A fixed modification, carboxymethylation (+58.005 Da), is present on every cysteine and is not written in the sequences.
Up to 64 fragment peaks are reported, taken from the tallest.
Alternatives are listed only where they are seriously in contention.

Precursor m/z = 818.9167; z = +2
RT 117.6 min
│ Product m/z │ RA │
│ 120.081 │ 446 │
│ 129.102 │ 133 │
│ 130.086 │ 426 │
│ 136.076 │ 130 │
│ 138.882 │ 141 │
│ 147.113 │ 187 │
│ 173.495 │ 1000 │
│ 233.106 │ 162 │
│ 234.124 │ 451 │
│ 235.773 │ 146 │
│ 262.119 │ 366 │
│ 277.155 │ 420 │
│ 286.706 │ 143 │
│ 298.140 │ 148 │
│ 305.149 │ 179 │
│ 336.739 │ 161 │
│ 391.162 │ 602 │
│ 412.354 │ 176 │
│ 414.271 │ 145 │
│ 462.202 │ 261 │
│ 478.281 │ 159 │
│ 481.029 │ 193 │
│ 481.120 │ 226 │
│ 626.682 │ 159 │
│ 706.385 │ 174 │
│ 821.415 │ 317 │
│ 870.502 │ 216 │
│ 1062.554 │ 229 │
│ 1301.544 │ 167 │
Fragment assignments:
* 147.113 = y1
* 706.385 = y6
* 821.415 = y7
* 1062.554 = y9
* 262.119 = b2
* 391.162 = b3
* 462.202 = b4
* 129.102 = y1-H2O
* 130.086 = y1-NH3
* 414.271 = y4-CH4SO
* 870.502 = y8-CH4SO
* 234.124 = a2
* 120.081 = imm F
Proposed peptide: NFEALQIDDIM[Oxidation]AIK
Probability: 99%
Monoisotopic mass: 1635.8178 Da; Error: +0.6 ppm; Matched intensity: 52%; Bond coverage: 7 of 13; Measured neutral mass: 1635.819 Da

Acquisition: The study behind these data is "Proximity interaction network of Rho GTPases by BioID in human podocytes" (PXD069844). Derived from Homo sapiens. The sample: material: immortalized podocytes, streptavidin pulldown. Protease for the digest: trypsin. Spectra from Orbitrap Fusion.